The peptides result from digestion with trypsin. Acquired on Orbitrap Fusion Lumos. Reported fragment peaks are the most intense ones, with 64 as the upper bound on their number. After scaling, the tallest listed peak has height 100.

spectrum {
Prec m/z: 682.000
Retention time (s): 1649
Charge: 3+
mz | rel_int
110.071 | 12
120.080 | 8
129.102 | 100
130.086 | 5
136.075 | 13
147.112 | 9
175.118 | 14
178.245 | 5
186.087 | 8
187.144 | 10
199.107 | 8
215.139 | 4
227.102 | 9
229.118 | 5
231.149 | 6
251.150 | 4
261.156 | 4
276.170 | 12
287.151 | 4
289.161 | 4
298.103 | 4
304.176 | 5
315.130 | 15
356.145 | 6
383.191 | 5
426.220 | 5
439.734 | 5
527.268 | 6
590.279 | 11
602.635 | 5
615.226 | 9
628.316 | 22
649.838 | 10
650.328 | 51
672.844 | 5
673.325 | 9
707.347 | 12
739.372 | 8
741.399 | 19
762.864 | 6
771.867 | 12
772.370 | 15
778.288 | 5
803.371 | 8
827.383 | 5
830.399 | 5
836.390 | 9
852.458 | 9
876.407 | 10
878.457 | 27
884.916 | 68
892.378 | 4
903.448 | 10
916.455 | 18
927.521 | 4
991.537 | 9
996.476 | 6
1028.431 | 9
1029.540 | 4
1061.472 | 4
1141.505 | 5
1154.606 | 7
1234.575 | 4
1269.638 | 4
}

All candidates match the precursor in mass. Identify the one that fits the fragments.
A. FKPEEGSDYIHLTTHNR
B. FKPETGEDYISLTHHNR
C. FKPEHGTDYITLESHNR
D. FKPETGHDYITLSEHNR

A, that is, FKPEEGSDYIHLTTHNR.

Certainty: confident, 99%
Peak annotations: {"110.07": "H immonium", "120.08": "F immonium", "136.08": "Y immonium", "175.12": "y1", "187.14": "int LT-CO", "199.11": "int PE-CO", "215.14": "int LT", "227.10": "int PE", "251.15": "int IH", "276.17": "b2", "289.16": "y2", "356.15": "int PEE", "426.22": "y3", "439.73": "y7++", "527.27": "y4", "590.28": "y15+++", "615.23": "int PEEGSD", "628.32": "y5", "707.35": "y12++", "741.40": "y6", "762.86": "y13-H2O++", "771.87": "y13++", "772.37": "y13++ isotope", "827.38": "y14-H2O++", "836.39": "y14++", "876.41": "y15-NH3++", "878.46": "y7", "884.92": "y15++", "991.54": "y8", "1154.61": "y9", "1269.64": "y10"}